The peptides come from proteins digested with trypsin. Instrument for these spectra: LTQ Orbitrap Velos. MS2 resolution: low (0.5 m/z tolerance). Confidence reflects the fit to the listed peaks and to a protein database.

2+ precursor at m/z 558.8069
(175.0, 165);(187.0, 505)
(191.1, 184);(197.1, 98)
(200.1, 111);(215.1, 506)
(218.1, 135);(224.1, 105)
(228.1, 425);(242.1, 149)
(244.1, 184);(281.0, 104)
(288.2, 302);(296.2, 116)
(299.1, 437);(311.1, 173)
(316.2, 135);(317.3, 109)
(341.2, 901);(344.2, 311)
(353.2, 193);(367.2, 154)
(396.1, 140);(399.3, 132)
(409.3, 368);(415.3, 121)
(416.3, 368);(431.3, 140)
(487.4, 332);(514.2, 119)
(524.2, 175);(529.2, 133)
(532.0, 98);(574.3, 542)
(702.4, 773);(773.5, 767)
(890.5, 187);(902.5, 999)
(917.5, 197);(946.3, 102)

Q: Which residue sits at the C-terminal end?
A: Arginine (R).

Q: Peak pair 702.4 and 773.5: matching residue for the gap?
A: The gap equals 71.1 and corresponds to alanine (A), which has a residue mass of 71.0.

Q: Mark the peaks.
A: 175.0 -> y1 | 187.0 -> a2 | 197.1 -> b2-H2O | 215.1 -> b2 | 288.2 -> y2 | 316.2 -> a3 | 344.2 -> b3 | 399.3 -> y3-NH3 | 415.3 -> b4 | 416.3 -> y3 | 487.4 -> y4 | 574.3 -> y5 | 702.4 -> y6 | 773.5 -> y7 | 902.5 -> y8

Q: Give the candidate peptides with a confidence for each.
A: TLEAQSAQLR 99%

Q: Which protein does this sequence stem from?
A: valine--tRNA ligase (CGC21_36275, A0A504XC32), residues 955 to 964 (other genes whose proteins hold it: 4).

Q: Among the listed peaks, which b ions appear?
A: b2, b3 and b4.

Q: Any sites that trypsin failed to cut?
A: No missed cleavages.

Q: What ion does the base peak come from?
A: Ion y8 is the peak at m/z 902.5: the last 8 residues (EAQSAQLR), charge 1+.